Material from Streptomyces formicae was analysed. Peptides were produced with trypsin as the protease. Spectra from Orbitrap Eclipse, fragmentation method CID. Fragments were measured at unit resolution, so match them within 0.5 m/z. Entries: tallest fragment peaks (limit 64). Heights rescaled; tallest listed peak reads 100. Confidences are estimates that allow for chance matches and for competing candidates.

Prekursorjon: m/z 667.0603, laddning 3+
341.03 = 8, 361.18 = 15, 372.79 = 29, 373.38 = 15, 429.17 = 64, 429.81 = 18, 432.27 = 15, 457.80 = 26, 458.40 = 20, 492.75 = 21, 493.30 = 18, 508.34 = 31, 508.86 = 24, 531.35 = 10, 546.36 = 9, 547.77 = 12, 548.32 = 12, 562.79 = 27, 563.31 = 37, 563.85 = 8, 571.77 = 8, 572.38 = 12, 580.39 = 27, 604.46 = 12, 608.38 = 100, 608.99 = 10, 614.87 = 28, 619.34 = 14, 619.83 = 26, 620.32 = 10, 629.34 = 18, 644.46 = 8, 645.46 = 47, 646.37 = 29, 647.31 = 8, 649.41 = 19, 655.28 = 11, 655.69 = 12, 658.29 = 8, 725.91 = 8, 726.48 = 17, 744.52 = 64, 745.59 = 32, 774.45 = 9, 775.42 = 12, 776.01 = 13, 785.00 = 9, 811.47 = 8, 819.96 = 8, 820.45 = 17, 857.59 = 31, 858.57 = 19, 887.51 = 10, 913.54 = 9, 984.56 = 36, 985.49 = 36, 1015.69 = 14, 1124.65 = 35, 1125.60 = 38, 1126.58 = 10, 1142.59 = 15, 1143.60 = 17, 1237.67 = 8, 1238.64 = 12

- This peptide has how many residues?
  Its length is 16 residues.

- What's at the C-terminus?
  It is arginine (R).

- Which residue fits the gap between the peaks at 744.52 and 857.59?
  Gap of 113.07 observed, consistent with residue mass 113.08 for leucine or isoleucine (L/I).

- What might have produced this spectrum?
  [TMTpro]-LAGVVLGTPIQDVAWR
Conf.: 0.99

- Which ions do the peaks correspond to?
  361.18 (y2) | 432.27 (y3) | 492.75 (y8²⁺) | 508.34 (b8²⁺) | 531.35 (y4) | 546.36 (b3) | 571.77 (y10²⁺) | 604.46 (b10-H2O²⁺) | 629.34 (y5-NH3) | 645.46 (b4) | 646.37 (y5) | 647.31 (y5 13C) | 725.91 (b12-H2O²⁺) | 744.52 (b5) | 745.59 (b5 13C) | 774.45 (y6) | 819.96 (b14²⁺) | 857.59 (b6) | 858.57 (b6 13C) | 887.51 (y7) | 984.56 (y8) | 1015.69 (b8) | 1142.59 (y10) | 1237.67 (y11-H2O) | 1238.64 (y11-NH3)

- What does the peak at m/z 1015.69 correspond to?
  The m/z 1015.69 peak is b8, meaning the first 8 residues (LAGVVLGT), charge 1+.

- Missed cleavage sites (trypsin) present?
  There are none.

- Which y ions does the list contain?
  y2, y3, y4, y5, y6, y7, y8 and y10.

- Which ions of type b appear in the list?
  b3, b4, b5, b6, b8 and b14.